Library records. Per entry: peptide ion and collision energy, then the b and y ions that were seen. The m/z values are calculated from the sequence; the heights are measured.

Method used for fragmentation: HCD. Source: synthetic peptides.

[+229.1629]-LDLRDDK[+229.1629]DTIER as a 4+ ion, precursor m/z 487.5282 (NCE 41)
175.12: 38 (y1+)
304.16: 4 (y2+)
343.25: 17 (b1+)
364.24: 2 (b4++)
417.25: 5 (y3+)
438.93: 1 (b7+++)
458.28: 100 (b2+)
459.58: 1 (y9+++)
477.27: 9 (b8+++)
479.26: 6 (b6++)
495.79: 11 (y6++)
497.28: 45 (y10+++)
510.96: 3 (b9+++)
518.29: 26 (y4+)
553.31: 8 (y7++)
571.37: 4 (b3+)
610.82: 14 (y8++)
633.32: 6 (y5+)

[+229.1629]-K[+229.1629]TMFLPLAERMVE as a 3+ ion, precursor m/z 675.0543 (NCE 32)
148.06: 6 (y1+)
247.13: 4 (y2+)
294.22: 10 (b1++)
344.74: 8 (b2++)
410.26: 33 (b3++)
472.75: 19 (y8++)
483.80: 79 (b4++)
534.27: 8 (y4+)
540.34: 100 (b5++)
587.43: 4 (b1+)
588.86: 5 (b6++)
645.41: 19 (b7++)
680.92: 14 (b8++)
734.35: 15 (y6+)
745.45: 9 (b9++)
847.43: 11 (y7+)
944.49: 74 (y8+)
966.58: 10 (b4+)
1057.57: 11 (y9+)
1079.67: 12 (b5+)
1204.64: 10 (y10+)

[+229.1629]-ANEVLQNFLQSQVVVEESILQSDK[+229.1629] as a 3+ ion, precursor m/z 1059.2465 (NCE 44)
301.21: 7 (b1+)
376.28: 59 (y1+)
415.25: 11 (b2+)
491.30: 14 (y2+)
544.29: 68 (b3+)
578.33: 33 (y3+)
643.36: 100 (b4+)
706.39: 22 (y4+)
756.45: 71 (b5+)
819.48: 22 (y5+)
884.50: 50 (b6+)
932.56: 5 (y6+)
998.55: 57 (b7+)
1019.59: 7 (y7+)
1145.62: 30 (b8+)
1146.62: 18 (y18++)
1148.64: 4 (y8+)
1258.70: 18 (b9+)
1277.68: 3 (y9+)
1376.75: 2 (y10+)
1386.76: 5 (b10+)
1473.79: 2 (b11+)
1475.82: 1 (y11+)

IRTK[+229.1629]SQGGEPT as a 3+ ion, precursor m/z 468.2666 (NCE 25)
217.12: 30 (y2+)
364.75: 1 (b4++)
472.30: 4 (b6++)
500.81: 1 (b7++)
529.32: 5 (b8++)
593.84: 100 (b9++)

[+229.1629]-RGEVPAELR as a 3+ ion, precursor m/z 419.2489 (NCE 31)
175.12: 36 (y1+)
193.64: 5 (b1++)
222.15: 3 (b2++)
286.67: 77 (b3++)
288.20: 36 (y2+)
293.17: 43 (y5++)
336.21: 17 (b4++)
384.73: 17 (b5++)
417.25: 12 (y3+)
420.25: 34 (b6++)
484.77: 100 (b7++)
488.28: 30 (y4+)
541.31: 17 (b8++)
572.34: 12 (b3+)
585.34: 83 (y5+)
671.40: 10 (b4+)
684.40: 12 (y6+)
813.45: 2 (y7+)
839.49: 3 (b6+)
870.47: 5 (y8+)
968.54: 10 (b7+)

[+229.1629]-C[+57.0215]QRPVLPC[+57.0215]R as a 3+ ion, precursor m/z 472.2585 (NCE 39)
175.12: 88 (y1+)
216.60: 7 (y3++)
335.15: 4 (y2+)
337.68: 57 (b3++)
371.21: 5 (y6++)
386.21: 4 (b4++)
390.20: 41 (b1+)
432.20: 89 (y3+)
435.74: 47 (b5++)
449.26: 5 (y7++)
492.29: 100 (b6++)
513.29: 12 (y8++)
518.26: 25 (b2+)
540.81: 14 (b7++)
545.29: 47 (y4+)
620.83: 28 (b8++)
644.35: 20 (y5+)
741.41: 100 (y6+)

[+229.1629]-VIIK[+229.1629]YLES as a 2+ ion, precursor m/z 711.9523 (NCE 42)
329.24: 100 (b1+)
442.32: 84 (b2+)
456.84: 40 (b4++)
538.37: 38 (b5++)
555.41: 36 (b3+)
594.91: 13 (b6++)
659.43: 18 (b7++)
868.50: 23 (y5+)
981.58: 9 (y6+)
1094.67: 10 (y7+)

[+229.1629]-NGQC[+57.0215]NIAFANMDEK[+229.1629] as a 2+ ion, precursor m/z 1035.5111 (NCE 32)
344.21: 25 (b1+)
376.28: 44 (y1+)
401.23: 14 (b2+)
505.32: 100 (y2+)
529.29: 28 (b3+)
620.35: 24 (y3+)
689.32: 18 (b4+)
751.39: 22 (y4+)
803.37: 61 (b5+)
865.43: 43 (y5+)
916.45: 83 (b6+)
936.47: 66 (y6+)
987.49: 80 (b7+)
1083.53: 67 (y7+)
1134.56: 54 (b8+)
1154.57: 96 (y8+)
1205.59: 35 (b9+)
1267.66: 20 (y9+)
1319.64: 21 (b10+)
1381.70: 18 (y10+)
1450.68: 11 (b11+)
1541.73: 22 (y11+)
1565.70: 64 (b12+)
1694.75: 18 (b13+)
1726.81: 16 (y13+)